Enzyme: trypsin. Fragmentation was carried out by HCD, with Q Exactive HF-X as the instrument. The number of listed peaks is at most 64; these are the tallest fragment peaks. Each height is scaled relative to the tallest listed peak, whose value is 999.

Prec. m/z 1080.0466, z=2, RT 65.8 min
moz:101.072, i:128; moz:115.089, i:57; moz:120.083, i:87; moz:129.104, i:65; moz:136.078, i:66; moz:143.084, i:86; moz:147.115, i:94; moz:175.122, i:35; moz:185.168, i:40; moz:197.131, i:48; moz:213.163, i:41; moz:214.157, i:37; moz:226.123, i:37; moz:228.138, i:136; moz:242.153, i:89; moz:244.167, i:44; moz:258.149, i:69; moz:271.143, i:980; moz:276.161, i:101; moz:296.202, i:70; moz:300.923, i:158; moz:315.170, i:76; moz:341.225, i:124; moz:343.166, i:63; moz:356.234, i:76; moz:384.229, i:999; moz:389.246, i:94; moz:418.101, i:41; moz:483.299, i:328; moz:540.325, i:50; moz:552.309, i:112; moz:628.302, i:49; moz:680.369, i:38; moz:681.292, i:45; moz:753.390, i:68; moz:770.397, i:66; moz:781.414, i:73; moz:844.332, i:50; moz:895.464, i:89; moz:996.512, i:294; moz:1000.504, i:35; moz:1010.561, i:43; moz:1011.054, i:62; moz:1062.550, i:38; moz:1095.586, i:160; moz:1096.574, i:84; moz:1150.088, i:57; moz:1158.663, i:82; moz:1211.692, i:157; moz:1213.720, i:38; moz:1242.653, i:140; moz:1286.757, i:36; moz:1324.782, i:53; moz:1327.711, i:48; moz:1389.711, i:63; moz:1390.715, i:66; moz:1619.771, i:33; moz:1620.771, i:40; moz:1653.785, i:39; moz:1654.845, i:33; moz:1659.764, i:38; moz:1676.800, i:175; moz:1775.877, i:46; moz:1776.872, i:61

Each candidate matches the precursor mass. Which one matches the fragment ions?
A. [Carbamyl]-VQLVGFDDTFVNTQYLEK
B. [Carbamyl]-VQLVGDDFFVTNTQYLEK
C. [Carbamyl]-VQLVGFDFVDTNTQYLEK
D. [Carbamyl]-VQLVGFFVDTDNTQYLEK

The peptide is [Carbamyl]-VQLVGDDFFVTNTQYLEK (B). b and y ions with a match: 15 for A, 18 for B, 15 for C and 14 for D.

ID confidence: fairly high, 90%
Peak identities:
101.072,Q immonium
115.089,a1
120.083,F immonium
129.104,y1-18
136.078,Y immonium
143.084,b1
147.115,y1
185.168,internal LV-28
213.163,internal LV
214.157,internal QL-28
242.153,internal QL
258.149,y2-18
271.143,b2
276.161,y2
315.170,internal VTN
341.225,internal QLV
356.234,a3
384.229,b3
389.246,y3
483.299,b4
540.325,b5
552.309,y4
680.369,y5
781.414,y6
895.464,y7
996.512,y8
1000.504,y17-17(2+)
1095.586,y9
1242.653,y10
1389.711,y11
1390.715,y11 M+1
1619.771,y13
1620.771,y13 M+1
1659.764,y14-17
1676.800,y14
1775.877,y15
1776.872,y15 M+1